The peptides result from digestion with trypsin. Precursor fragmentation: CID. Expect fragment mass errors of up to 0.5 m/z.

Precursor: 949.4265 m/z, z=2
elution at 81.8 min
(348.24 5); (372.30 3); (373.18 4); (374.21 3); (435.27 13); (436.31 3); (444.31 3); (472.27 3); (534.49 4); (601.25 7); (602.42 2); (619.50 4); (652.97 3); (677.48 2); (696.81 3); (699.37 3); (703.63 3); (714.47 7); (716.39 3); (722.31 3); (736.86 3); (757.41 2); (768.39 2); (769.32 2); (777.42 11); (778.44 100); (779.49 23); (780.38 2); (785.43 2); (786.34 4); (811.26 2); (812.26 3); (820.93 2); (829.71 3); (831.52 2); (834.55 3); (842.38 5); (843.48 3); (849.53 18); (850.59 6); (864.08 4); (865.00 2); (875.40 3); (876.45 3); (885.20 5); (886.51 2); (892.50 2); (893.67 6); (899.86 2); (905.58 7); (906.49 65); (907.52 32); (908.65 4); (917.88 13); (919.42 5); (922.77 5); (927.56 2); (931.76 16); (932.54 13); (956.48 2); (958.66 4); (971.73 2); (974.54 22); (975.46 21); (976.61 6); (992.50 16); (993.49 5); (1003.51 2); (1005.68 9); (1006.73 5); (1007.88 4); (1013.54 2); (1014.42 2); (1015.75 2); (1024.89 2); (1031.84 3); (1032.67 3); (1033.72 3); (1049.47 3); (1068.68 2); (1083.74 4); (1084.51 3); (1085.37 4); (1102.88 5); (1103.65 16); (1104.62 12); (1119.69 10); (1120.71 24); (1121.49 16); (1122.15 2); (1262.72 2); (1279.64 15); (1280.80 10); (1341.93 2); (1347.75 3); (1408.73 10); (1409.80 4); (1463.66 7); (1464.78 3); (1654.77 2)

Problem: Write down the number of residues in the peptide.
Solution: 16 residues.

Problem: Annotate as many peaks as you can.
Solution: 348.24 is y2; 435.27 is y3; 534.49 is y4; 778.44 is y6; 849.53 is y7; 906.49 is y8; 1005.68 is y9; 1119.69 is y10; 1279.64 is y11; 1408.73 is y12; 619.50 is b5; 992.50 is b8; 1049.47 is b9; 1120.71 is b10; 1463.66 is b13; 831.52 is y7-H2O; 1262.72 is y11-NH3; 373.18 is b3-H2O; 472.27 is b4-H2O; 875.40 is b7-H2O; 876.45 is b7-NH3; 974.54 is b8-H2O; 1103.65 is b10-NH3; 436.31 is y3 iso1; 850.59 is y7 iso1; 907.52 is y8 iso1; 993.49 is b8 iso1; 1006.73 is y9 iso1; 1104.62 is b10-NH3 iso1; 1280.80 is y11 iso1; 1409.80 is y12 iso1; 1464.78 is b13 iso1

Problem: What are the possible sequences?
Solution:
- EFNVEC[Carbamidomethyl]NVGAPM[Oxidation]VSYR[Label:13C(6)15N(4)] [almost certain]

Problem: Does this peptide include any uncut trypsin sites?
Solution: There are none.

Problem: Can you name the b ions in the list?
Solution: b5, b8, b9, b10 and b13.

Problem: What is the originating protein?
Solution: Elongation factor G (fusA, A6QEJ9), residues 468 to 483.